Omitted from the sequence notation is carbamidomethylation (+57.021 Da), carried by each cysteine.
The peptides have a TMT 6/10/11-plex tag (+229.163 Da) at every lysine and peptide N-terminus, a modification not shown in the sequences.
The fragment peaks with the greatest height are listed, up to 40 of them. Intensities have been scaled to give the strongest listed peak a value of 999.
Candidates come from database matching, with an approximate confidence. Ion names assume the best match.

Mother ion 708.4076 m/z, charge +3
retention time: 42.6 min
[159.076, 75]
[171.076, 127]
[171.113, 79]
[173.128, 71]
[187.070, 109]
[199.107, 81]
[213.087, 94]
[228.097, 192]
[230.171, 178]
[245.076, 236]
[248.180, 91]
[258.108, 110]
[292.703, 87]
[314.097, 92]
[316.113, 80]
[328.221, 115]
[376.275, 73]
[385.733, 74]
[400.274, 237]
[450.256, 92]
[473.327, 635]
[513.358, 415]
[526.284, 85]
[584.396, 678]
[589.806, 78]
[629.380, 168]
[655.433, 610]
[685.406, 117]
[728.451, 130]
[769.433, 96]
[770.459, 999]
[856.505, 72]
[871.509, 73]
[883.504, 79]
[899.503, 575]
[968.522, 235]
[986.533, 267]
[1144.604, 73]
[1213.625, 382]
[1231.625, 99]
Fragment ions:
230.171 intact tag
376.275 y1
473.327 y2
629.380 b4
685.406 y4
728.451 b5
769.433 y5-NH3
856.505 b6
883.504 y6
Proposed peptide: AQLSVQTSPVPTPDPK
Estimated probability: 90%
Formula: C89[13C]8H161N21[15N]2O29 | Theoretical neutral mass: 2122.2040 Da | Precursor mass error: -1.4 ppm | Backbone bonds with an ion: 7 of 15 | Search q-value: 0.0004 | Observed mass: 2122.201 Da | Residues whose order the peaks leave open: A1-S4, T7-V10, P11-T12, P13-D14

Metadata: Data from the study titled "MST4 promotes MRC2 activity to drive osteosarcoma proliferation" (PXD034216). Species of origin: Homo sapiens. The protein sample was treated with trypsin for digestion. Tandem mass spectra were obtained on Orbitrap Fusion by means of HCD fragmentation.